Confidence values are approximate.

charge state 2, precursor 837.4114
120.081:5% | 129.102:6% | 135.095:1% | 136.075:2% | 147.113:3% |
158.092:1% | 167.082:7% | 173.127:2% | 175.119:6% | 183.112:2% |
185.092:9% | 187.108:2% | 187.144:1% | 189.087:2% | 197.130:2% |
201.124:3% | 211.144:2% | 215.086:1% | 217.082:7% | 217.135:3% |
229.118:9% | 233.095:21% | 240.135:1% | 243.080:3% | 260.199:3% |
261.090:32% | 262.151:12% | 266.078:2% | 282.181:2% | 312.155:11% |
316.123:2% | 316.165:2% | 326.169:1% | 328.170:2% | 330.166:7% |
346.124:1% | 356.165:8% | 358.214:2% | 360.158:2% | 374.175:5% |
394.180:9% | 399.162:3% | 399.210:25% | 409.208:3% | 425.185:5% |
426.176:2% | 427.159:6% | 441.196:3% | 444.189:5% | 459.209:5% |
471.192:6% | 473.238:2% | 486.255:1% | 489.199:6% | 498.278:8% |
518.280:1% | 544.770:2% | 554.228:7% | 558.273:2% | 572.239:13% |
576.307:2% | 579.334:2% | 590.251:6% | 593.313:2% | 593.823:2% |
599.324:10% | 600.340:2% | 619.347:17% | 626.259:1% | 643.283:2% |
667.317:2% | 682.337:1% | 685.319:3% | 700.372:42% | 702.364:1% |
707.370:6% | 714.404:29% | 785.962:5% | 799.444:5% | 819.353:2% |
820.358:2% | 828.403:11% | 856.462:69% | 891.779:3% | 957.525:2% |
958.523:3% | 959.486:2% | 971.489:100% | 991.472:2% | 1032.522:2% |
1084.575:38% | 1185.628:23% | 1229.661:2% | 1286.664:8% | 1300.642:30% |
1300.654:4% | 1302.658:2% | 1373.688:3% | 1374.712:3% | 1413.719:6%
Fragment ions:
m/z 175.119: y1 +R
m/z 262.151: y2 +S
m/z 399.210: y3 +H
m/z 498.278: y4 +V
m/z 599.324: y5 +T
m/z 700.372: y6 +T
m/z 799.444: y7 +V
m/z 856.462: y8 +G
m/z 971.489: y9 +D
m/z 486.255: y9²⁺
m/z 1084.575: y10 +I
m/z 1185.628: y11 +T
m/z 593.313: y11²⁺
m/z 1300.654: y12 +D
m/z 1413.719: y13 +L
m/z 707.370: y13²⁺
m/z 261.090: b2 +EM
m/z 374.175: b3 +L
m/z 489.199: b4 +D
m/z 590.251: b5 +T
m/z 158.092: y1-NH3
m/z 243.080: b2-H2O
m/z 356.165: b3-H2O
m/z 471.192: b4-H2O
m/z 572.239: b5-H2O
m/z 685.319: b6-H2O
m/z 233.095: a2
m/z 828.403: precursor-H2O²⁺
m/z 173.127: int(VT-CO)
m/z 183.112: int(VT-H2O)
m/z 189.087: int(DT-CO)
m/z 201.124: int(VT)
m/z 217.082: int(DT)
m/z 229.118: int(LD)
m/z 312.155: int(LDT-H2O)
m/z 330.166: int(LDT)
m/z 360.158: int(MLD)
Proposed peptides:
1. EMLDTIDGVTTVHSR 0.99
Modified residues: none; Molecular formula: C69H116N20O26S; Theoretical neutral mass: 1672.8090 Da; Precursor mass error: -0.5 ppm; Bonds covered: 13 of 14; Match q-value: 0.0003; Source protein: 26S proteasome non-ATPase regulatory subunit 13 (NEMVEDRAFT_v1g79078, A7RF73); Protein's organism: Nematostella vectensis; Order not shown by the fragments: E1-M2

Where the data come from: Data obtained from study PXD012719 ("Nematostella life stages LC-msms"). The material is from Nematostella vectensis. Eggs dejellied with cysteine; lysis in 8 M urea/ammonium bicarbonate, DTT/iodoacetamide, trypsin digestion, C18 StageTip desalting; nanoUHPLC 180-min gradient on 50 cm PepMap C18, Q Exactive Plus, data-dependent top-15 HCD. Protease for the digest: trypsin. Fragments with a clear isotope pattern were recalculated as singly charged ions.